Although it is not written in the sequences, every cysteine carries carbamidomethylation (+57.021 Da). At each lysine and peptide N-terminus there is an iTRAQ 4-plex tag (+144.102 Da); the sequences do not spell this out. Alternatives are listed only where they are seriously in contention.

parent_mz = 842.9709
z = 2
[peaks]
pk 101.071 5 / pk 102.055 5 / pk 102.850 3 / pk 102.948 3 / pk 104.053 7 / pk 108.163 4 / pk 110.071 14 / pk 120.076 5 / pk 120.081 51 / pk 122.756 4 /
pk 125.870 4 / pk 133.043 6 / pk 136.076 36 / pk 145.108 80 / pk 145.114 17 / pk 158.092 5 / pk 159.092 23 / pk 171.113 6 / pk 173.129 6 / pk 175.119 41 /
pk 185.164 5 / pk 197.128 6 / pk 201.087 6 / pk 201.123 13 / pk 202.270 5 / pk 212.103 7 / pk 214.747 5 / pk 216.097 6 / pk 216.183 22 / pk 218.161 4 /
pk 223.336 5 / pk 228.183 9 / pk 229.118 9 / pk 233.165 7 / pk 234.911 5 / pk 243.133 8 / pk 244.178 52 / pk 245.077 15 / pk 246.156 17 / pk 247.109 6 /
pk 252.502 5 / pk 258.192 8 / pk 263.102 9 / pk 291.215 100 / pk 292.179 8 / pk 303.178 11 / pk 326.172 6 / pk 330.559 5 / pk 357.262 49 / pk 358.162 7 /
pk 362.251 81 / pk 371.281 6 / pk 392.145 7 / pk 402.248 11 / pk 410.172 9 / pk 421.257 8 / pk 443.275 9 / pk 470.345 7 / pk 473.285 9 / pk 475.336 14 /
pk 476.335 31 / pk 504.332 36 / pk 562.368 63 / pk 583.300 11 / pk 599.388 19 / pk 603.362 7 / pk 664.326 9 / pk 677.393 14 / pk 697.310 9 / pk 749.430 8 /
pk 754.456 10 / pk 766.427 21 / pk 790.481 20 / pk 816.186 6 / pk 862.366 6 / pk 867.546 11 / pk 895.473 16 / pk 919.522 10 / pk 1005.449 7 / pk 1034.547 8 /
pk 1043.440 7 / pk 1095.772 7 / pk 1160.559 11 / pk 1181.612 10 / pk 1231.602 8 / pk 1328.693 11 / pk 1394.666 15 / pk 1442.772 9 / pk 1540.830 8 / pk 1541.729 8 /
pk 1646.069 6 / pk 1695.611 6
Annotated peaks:
- y1 +K, 291.215
- y2 +A, 362.251
- y3 +I, 475.336
- y4 +S, 562.368
- y5 +D, 677.393
- y6 +L, 790.481
- y7 +E, 919.522
- y8 +D, 1034.547
- y9 +F, 1181.612
- y10 +F, 1328.693
- b1 +V, 244.178
- b2 +L, 357.262
- b3 +F, 504.332
- b5 +FD, 766.427
- b6 +E, 895.473
- a1, 216.183
- a3, 476.335
- int SI-CO, 173.129
- int SI, 201.123
- int LD, 229.118
- int EL, 243.133
- int DE, 245.077
- int FD, 263.102
- int DEL, 358.162
- int FDE, 392.145
- int FFD, 410.172
- Imm-E, 102.055
- Imm-F, 120.081
- intact tag, 145.108
Interpretation: VLFFDELDSIAK
Confidence: 99%
PTMs: only the fixed ones; Precursor mass error: -3.2 ppm; Share of listed intensity explained: 58%; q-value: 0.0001; Peptide ends: one end was not made by the enzyme; Residues the ladder does not order: none

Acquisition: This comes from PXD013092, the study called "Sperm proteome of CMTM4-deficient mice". Species sampled: Mus musculus. Experimental condition: material: sperm; itraq mix: Cmtm4 knockout and wild type. Protease used: trypsin. Run on Q Exactive.